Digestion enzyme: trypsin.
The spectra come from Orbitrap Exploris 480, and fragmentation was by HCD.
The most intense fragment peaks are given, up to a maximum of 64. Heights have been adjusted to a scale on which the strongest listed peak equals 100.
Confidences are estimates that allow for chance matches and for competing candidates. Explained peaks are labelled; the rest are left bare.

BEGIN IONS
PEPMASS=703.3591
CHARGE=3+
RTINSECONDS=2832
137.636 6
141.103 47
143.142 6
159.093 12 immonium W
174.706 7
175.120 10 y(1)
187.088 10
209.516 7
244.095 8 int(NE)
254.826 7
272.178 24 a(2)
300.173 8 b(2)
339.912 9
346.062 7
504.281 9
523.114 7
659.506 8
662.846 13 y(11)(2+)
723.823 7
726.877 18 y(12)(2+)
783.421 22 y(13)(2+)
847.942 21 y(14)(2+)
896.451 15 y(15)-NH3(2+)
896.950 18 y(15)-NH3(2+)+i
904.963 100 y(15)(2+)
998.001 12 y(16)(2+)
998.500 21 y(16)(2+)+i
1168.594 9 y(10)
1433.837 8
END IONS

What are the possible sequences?
#1 LWNELQRPYGNQSSFLR | 99%